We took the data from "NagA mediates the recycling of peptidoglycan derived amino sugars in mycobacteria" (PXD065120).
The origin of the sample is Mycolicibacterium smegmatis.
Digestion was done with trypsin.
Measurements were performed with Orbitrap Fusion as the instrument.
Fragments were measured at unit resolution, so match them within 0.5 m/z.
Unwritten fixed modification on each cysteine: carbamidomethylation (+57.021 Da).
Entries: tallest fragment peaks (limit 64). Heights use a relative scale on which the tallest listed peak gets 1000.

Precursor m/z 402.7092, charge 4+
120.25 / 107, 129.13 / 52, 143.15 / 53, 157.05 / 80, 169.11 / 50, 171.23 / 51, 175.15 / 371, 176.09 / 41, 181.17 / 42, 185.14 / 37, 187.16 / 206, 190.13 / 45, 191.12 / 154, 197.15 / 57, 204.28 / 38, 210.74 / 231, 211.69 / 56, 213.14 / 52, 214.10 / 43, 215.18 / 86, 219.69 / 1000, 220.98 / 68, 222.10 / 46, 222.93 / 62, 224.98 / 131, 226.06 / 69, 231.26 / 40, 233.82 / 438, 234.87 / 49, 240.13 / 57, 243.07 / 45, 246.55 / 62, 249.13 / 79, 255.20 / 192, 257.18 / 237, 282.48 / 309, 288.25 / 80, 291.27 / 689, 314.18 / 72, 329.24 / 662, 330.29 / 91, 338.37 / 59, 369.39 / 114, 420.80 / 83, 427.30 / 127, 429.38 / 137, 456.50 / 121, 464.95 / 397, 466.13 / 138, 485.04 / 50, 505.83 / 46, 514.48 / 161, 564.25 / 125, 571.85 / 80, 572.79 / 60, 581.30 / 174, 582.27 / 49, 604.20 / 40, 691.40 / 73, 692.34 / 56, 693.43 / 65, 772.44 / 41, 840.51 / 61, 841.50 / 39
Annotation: 291.27 b5^2 or y4^2, 329.24 b3, 233.82 b4^2, 464.95 y7^2, 175.15 y1, 581.30 y4 or b5, 514.48 y8^2 or b9^2, 429.38 y6^2, 427.30 y3-NH3 or y10^3, 564.25 b5-NH3 or y4-NH3, 120.25 immonium F, 571.85 y9^2, 314.18 y2-NH3, 693.43 y5-NH3, 197.15 b2-NH3, 129.13 a1
Top candidate: RGDHDVAFEHLRR [99%]
Error: +0.0 ppm; Matched intensity: 43%; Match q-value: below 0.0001; Residues whose order the peaks leave open: R1-D3, D5-V6, F8-R12